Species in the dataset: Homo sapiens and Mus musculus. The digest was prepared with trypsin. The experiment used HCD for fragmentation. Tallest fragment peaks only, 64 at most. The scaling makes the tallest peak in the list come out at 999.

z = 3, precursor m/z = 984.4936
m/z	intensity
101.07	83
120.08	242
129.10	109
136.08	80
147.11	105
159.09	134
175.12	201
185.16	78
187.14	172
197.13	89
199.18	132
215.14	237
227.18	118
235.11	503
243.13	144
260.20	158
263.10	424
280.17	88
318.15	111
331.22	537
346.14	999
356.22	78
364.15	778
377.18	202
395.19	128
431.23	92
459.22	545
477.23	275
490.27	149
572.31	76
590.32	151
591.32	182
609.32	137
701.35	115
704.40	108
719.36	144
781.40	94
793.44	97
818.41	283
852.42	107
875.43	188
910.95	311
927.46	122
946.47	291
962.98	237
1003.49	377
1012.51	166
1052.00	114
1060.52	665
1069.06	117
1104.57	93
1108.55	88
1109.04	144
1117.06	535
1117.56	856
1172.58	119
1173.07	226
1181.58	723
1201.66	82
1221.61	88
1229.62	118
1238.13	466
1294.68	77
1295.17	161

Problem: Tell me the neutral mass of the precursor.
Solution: That works out to 2950.459 Da: (m/z − 1.00728) × 3.

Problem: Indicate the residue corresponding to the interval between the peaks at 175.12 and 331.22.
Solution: Peak-to-peak difference 156.10; matches arginine (R), residue mass 156.10.

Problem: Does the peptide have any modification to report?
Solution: No, none to report.

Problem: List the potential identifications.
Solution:
- DFTLLELNNAANPAFNLFWAGWDRR (prob. 98%)

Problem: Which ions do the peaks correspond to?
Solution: y1 = 175.12, y2 = 331.22, y13++ = 818.41, y14++ = 875.43, y15++ = 910.95, y17++ = 1003.49, y19++ = 1117.06, y20++ = 1181.58, y21++ = 1238.13, b2 = 263.10, b3 = 364.15, b4 = 477.23, b5 = 590.32, b6 = 719.36, y18-NH3++ = 1052.00, y19-NH3++ = 1108.55, y20-H2O++ = 1172.58, y20-NH3++ = 1173.07, y21-NH3++ = 1229.62, b3-H2O = 346.14, b4-H2O = 459.22, b5-H2O = 572.31, b6-H2O = 701.35, a2 = 235.11, TL-CO internal = 187.14, TL-H2O internal = 197.13, LL-CO internal = 199.18, TL internal = 215.14, LL internal = 227.18, LE internal = 243.13, LLE internal = 356.22, F immonium = 120.08, W immonium = 159.09, y19++ iso1 = 1117.56

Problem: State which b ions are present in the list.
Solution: b2, b3, b4, b5 and b6.

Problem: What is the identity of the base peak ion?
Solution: m/z 346.14, ion b3-H2O, the first 3 residues (DFT), charge 1+ after loss of water.

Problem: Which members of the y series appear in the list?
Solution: y1, y2, y13, y14, y15, y17, y19, y20 and y21.